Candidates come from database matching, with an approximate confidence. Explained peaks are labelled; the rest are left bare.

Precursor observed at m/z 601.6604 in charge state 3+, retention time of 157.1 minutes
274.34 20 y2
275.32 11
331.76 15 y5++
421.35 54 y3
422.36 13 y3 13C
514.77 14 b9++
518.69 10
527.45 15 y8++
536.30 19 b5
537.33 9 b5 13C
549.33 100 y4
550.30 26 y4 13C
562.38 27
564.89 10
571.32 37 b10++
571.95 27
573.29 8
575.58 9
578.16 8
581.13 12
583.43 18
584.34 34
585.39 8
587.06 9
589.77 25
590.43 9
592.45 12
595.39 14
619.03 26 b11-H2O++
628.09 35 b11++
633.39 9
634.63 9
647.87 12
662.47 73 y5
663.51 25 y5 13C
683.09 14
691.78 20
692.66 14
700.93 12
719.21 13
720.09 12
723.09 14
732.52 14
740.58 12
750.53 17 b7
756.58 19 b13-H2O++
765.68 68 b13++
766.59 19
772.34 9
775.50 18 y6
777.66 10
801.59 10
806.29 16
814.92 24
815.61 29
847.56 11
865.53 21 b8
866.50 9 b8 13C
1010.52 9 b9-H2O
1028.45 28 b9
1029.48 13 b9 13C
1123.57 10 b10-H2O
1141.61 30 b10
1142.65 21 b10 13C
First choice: TGTYITIDYLLQFVR (confidence 99%)
Modifications: none | Chemical formula: C85H131N19O24 | Calculated mass: 1801.9614 Da | Mass error: -1.1 ppm | Backbone bonds with an ion: 8 of 14 | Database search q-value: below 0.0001 | Measured neutral mass: 1801.959 Da | Residues the ladder does not order: T1-I5, T6-I7, V14-R15

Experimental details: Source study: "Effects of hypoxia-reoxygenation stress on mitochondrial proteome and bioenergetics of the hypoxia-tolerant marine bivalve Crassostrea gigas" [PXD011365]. The analysed material came from Magallana gigas. Protease: trypsin. The peptide ions were fragmented by CID. Fragments were measured at unit resolution, so match them within 0.5 m/z.